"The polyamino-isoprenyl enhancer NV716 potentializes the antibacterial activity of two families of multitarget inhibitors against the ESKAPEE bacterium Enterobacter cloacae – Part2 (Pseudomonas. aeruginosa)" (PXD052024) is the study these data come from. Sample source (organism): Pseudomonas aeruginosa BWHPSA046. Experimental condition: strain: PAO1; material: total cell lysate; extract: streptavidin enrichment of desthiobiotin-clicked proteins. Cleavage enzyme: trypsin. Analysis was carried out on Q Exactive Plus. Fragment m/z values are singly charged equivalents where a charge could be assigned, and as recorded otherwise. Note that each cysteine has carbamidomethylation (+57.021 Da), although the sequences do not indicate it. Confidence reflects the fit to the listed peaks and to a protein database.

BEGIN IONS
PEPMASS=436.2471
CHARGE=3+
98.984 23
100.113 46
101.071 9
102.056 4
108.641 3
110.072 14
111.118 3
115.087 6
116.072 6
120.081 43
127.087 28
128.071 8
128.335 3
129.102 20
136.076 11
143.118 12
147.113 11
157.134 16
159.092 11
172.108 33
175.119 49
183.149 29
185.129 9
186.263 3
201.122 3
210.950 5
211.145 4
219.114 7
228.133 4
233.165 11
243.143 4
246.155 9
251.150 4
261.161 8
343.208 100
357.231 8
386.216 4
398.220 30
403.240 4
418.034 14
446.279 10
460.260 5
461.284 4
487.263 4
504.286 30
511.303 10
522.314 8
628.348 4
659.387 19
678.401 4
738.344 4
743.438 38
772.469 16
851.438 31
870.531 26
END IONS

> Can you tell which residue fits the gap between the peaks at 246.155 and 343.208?
The gap is 97.053, which matches proline (P), residue mass 97.053.

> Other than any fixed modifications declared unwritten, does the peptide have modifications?
No.

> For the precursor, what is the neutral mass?
M = (m/z − 1.00728) × 3 = 1305.719 Da.

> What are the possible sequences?
LFHLPADGIPAR
Confidence in the match: 99%

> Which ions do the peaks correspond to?
175.119 y1
246.155 y2
343.208 y3
172.108 y3++
628.348 y6
261.161 b2
398.220 b3
511.303 b4
851.438 b8
233.165 a2
183.149 internal LP-CO
211.145 internal LP
251.150 internal HL
110.072 imm. H
120.081 imm. F

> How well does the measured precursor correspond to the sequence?
Theory gives m/z 436.2471; the error is then +0.1 ppm.

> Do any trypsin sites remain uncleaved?
Zero.